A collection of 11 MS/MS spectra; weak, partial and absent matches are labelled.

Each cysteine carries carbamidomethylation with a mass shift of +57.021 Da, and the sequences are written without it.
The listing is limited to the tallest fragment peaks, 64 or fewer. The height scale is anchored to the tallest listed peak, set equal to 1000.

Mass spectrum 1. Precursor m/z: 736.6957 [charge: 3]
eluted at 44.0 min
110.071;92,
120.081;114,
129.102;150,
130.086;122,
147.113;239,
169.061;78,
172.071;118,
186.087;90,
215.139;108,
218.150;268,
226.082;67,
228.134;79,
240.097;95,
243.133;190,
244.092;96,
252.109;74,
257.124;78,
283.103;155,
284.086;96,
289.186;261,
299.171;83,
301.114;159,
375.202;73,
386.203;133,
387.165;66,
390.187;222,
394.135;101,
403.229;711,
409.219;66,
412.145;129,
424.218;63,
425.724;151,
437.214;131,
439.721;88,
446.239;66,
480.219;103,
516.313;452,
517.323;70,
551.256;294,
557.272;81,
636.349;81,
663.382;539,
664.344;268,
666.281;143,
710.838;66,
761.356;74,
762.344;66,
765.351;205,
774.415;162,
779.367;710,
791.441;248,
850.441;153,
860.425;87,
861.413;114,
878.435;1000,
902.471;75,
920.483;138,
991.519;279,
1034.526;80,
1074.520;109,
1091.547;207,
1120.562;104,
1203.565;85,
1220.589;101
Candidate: not identified
Measured neutral mass: 2207.065 Da

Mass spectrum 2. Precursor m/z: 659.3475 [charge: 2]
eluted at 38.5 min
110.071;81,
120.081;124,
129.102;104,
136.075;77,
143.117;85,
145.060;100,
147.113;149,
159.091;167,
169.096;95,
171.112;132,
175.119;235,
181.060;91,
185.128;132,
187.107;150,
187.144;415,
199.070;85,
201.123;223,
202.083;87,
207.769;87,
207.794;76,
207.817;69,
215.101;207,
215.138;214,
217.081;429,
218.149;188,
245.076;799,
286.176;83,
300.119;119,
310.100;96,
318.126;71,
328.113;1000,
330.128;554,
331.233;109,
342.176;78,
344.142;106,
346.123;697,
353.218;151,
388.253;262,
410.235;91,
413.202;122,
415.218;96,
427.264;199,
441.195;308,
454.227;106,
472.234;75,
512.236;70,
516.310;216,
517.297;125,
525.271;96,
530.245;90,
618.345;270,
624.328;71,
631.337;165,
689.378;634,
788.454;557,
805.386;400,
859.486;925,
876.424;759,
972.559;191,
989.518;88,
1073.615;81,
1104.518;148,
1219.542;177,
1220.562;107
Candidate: DETIAVATEGLAK
ID confidence: 99%
Share of listed intensity explained: 59%
Measured neutral mass: 1316.680 Da
Order not shown by the fragments: D1-E2
Assignments:
328.113: b3-H2O
859.486: y9
245.076: b2
346.123: b3
689.378: y7
788.454: y8
217.081: a2
187.144: int TI-CO
441.195: b4-H2O
618.345: y6
388.253: y4
201.123: y2-NH3
215.138: int TI
218.149: y2
147.113: y1
185.128: int IA
171.112: int AV
517.297: y5
331.233: y3
129.102: y1-H2O
415.218: int ETIA
530.245: b5
143.117: int AV-CO
286.176: int TIA
1073.615: y11
318.126: a3
512.236: b5-H2O

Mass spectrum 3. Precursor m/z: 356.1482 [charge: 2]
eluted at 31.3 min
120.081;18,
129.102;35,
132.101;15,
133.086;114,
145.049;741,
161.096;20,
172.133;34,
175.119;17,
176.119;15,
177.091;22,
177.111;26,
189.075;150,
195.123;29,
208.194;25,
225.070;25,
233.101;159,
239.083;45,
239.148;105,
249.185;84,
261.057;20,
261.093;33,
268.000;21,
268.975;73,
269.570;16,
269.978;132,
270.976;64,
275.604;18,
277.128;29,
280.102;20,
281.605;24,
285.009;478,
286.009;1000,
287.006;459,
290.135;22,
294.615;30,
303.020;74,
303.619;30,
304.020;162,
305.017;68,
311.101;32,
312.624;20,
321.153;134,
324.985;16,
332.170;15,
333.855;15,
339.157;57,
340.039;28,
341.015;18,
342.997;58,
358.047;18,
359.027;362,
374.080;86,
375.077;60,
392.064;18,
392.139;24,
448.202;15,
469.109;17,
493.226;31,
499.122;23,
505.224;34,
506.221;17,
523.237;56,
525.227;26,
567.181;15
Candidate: unassigned
Measured neutral mass: 710.282 Da

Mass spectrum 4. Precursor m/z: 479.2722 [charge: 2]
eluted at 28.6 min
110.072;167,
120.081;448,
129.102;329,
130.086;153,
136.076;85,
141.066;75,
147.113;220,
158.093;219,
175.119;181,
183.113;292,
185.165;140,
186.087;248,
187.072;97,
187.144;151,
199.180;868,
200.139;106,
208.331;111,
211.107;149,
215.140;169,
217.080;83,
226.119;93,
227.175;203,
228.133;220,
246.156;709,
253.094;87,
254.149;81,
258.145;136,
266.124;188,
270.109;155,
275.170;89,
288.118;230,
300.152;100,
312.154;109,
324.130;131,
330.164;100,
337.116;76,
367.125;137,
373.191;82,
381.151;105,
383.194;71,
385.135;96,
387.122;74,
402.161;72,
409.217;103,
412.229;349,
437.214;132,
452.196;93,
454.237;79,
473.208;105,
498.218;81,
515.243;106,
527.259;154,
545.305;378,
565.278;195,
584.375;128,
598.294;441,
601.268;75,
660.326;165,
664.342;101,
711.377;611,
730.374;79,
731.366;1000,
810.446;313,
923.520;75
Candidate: IIADIADAR
ID confidence: 85%
Next best: none of these - 15%
Share of listed intensity explained: 31%
Measured neutral mass: 956.530 Da
Order not shown by the fragments: I5-D7
Assignments:
731.366: y7
199.180: a2
246.156: y2
545.305: y5
158.093: y1-NH3
227.175: b2
175.119: y1
660.326: y6
300.152: int IAD

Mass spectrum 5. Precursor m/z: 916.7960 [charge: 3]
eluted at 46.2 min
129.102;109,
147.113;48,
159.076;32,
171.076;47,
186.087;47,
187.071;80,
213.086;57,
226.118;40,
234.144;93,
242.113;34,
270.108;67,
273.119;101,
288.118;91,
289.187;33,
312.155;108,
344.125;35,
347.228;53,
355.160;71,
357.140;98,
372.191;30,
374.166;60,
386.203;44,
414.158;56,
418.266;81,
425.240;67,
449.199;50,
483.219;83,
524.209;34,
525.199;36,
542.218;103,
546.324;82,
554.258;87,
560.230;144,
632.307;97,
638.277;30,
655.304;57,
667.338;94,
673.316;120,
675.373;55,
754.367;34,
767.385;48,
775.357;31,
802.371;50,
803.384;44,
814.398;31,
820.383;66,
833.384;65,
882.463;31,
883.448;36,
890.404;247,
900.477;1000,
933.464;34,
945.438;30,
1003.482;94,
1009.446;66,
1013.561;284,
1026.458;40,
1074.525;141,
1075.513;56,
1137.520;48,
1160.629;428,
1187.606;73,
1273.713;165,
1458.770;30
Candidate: KGAEQM[Oxidation]NSFKPDVIIALGGGSPMDAAK
ID confidence: 90%
Share of listed intensity explained: 19%
Measured neutral mass: 2747.366 Da
Order not shown by the fragments: K1-E4, Q5-F9, P11-I14, G19-S21, P22-D24
Assignments:
890.404: y10
1074.525: y12
129.102: y1-H2O
632.307: y6
1003.482: y11
1187.606: y13
1009.446: b9
833.384: y9
147.113: y1
1137.520: b10
386.203: b4
289.187: y3
945.438: b9-CH4SO

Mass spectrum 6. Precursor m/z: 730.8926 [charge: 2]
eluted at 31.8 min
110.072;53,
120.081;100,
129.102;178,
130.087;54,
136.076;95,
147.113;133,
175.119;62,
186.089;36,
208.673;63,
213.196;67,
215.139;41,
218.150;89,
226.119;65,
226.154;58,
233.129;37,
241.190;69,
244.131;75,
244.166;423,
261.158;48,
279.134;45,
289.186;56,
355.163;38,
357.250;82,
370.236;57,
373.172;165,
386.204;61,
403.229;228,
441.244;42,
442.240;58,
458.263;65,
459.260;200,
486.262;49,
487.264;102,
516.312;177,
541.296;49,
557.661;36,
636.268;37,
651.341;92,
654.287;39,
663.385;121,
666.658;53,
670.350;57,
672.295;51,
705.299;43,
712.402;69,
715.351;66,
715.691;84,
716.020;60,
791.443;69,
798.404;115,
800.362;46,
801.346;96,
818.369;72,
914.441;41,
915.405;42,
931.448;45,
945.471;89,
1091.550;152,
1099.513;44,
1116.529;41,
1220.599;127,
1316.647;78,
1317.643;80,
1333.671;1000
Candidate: no reliable match
Measured neutral mass: 1459.771 Da

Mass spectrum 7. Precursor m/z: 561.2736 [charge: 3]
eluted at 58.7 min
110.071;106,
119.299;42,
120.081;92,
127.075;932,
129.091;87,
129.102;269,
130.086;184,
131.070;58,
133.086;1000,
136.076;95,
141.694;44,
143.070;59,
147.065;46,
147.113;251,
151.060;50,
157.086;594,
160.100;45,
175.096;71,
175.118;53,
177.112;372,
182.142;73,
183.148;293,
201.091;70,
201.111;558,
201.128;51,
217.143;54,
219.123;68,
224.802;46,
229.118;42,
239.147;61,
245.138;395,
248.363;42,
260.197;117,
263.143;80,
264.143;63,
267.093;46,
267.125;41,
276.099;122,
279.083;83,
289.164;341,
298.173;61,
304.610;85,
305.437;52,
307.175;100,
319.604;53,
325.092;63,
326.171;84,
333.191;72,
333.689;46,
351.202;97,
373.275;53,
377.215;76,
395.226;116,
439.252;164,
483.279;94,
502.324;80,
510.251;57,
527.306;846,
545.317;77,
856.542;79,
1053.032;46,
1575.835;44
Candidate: unidentified
Measured neutral mass: 1680.799 Da

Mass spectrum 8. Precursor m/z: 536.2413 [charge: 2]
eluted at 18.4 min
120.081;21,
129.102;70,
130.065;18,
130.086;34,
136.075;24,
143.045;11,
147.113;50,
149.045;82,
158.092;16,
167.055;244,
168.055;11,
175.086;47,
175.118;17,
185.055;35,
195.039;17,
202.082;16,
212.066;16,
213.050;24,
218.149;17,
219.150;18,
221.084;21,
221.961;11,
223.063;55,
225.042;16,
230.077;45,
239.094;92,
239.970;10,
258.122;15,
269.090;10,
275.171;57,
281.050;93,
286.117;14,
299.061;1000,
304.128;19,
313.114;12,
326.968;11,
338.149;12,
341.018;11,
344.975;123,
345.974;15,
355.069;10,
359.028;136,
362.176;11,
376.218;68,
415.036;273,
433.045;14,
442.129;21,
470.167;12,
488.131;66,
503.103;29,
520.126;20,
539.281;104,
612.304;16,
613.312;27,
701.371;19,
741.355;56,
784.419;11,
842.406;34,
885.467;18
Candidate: unidentified
Measured neutral mass: 1070.468 Da

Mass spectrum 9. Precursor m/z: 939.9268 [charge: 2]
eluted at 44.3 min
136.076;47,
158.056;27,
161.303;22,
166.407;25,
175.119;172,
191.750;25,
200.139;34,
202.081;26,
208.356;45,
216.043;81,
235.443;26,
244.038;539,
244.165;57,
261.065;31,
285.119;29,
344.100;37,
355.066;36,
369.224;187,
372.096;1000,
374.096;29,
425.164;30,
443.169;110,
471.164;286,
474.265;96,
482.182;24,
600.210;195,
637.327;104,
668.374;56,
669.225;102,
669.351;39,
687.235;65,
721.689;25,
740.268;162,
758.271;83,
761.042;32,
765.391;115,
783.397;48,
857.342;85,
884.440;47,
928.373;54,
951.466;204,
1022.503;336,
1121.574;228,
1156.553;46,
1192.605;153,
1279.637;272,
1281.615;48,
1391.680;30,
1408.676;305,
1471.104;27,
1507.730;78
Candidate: no peptide assigned
Measured neutral mass: 1877.839 Da

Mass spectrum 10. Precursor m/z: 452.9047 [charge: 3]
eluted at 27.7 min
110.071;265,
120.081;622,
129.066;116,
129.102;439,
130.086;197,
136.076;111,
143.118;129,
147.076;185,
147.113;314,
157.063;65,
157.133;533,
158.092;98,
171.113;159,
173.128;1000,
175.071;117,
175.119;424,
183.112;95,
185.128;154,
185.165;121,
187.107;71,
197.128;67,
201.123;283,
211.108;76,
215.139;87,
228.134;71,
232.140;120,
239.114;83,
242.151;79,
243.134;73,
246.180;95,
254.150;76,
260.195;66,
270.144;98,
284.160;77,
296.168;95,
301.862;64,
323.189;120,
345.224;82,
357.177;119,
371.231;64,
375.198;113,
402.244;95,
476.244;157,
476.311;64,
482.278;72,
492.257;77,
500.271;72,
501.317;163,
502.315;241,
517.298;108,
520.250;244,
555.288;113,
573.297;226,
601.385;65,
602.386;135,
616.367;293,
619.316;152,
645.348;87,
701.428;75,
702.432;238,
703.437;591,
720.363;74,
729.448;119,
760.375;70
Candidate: LGALNQDYHLGR
ID confidence: 95%
Share of listed intensity explained: 16%
Measured neutral mass: 1355.692 Da
Order not shown by the fragments: L1-G2, L4-Q6
Assignments:
175.119: y1
110.071: H immonium
171.113: b2
143.118: a2
232.140: y2
136.076: Y immonium
158.092: y1-NH3
645.348: y5
345.224: y3
242.151: b3
482.278: y4
760.375: y6

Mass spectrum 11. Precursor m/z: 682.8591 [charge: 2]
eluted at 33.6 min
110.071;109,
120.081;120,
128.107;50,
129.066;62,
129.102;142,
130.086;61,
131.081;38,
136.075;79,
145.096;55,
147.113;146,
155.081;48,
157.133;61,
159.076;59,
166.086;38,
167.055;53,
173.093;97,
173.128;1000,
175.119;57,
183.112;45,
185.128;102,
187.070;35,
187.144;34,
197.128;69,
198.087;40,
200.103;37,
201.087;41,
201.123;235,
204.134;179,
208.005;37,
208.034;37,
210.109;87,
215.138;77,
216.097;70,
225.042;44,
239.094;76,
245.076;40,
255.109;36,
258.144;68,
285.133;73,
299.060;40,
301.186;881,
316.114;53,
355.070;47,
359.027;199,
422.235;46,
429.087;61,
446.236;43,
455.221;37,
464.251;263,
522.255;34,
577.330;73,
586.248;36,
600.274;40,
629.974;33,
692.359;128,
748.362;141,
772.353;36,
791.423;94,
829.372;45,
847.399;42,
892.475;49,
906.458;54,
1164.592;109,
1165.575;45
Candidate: SIGTNTVDIYPGK
ID confidence: 99%
Share of listed intensity explained: 61%
Measured neutral mass: 1363.704 Da
Order not shown by the fragments: S1-I2, T4-N5
Assignments:
173.128: a2
301.186: y3
464.251: y4
201.123: b2
204.134: y2
147.113: y1
129.102: y1-H2O
692.359: y6
1164.592: y11
791.423: y7
136.075: Y immonium
577.330: y5
216.097: int TN
258.144: b3
130.086: y1-NH3
159.076: int GT
892.475: y8
155.081: int PG
183.112: b2-H2O
446.236: y4-H2O
198.087: int TN-H2O
131.081: int GT-CO
455.221: b5-H2O

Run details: Proteolytic enzyme: trypsin. For these measurements the instrument was Q Exactive and fragmentation was done by HCD.